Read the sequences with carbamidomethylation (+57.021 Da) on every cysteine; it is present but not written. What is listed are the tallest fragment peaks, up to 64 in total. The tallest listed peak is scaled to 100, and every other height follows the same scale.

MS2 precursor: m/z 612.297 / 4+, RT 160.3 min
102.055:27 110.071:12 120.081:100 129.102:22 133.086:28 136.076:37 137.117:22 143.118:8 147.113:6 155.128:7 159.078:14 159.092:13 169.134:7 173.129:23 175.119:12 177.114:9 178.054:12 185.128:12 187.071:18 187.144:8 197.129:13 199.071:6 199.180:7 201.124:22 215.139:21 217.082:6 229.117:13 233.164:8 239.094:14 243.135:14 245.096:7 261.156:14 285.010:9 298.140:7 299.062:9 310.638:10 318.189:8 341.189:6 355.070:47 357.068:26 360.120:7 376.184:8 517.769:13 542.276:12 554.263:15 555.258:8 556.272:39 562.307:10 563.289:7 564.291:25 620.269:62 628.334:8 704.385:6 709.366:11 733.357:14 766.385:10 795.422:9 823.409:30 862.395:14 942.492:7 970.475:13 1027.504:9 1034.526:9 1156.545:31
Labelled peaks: 147.113: y1 +K, 261.156: y2 +N, 376.184: y3 +D, 620.269: y5 +PM[+15.9949], 310.638: y5²⁺, 733.357: y6 +L, 862.395: y7 +E, 562.307: b4, 709.366: b5 +F, 766.385: b6 +G, 823.409: b7 +G, 970.475: b8 +F, 1027.504: b9 +G, 1156.545: b10 +E, 129.102: y1-H2O, 556.272: y5-CH4SO, 360.120: internal-PM[+15.9949]D, 102.055: E immonium, 120.081: F immonium, 136.076: Y immonium
Call: IREYFGGFGEVESIELPM[+15.9949]DNK
Match probability: 99%
Modifications: oxidation on M18; Formula: C109H164N26O36S; Calculated mass: 2445.1522 Da; Backbone bonds with an ion: 13 of 20; Source protein: Heterogeneous nuclear ribonucleoprotein D0 (HNRNPD, Q14103); Residues: 198-218

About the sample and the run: Origin (species): Homo sapiens. Proteolysis was carried out with trypsin. The peptide ions were fragmented by HCD.